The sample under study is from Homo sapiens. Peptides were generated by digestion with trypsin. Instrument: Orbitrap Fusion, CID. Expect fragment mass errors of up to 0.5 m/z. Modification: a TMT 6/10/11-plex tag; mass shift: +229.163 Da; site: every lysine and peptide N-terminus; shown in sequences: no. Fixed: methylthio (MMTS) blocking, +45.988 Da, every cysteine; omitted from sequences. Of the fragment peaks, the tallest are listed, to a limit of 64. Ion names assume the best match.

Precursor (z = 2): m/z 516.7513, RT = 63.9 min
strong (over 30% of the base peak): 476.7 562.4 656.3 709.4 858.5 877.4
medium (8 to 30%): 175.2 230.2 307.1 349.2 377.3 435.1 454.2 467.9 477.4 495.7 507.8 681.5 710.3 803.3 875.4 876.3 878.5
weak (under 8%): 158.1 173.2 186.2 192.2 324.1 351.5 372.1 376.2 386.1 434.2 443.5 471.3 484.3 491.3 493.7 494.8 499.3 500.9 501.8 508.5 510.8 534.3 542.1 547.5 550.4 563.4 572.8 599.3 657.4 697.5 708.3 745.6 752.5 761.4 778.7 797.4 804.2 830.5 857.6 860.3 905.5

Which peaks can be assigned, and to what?
709.4 b_5 | 858.5 b_6 | 562.4 b_4 | 656.3 y_6 | 507.8 precursor-H2O 2+ | 175.2 y_1 | 377.3 b_1 | 307.1 y_2-NH3 | 349.2 a_1 | 681.5 a_5 | 710.3 b_5 iso1 | 454.2 y_3-NH3 | 158.1 y_1-NH3 | 434.2 b_2 | 491.3 b_3 | 599.3 y_5 | 534.3 a_4 | 324.1 y_2 | 542.1 y_4 | 471.3 y_3 | 657.4 y_6 iso1 | 563.4 b_4 iso1

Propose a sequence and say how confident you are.
FGGAFCR, 99%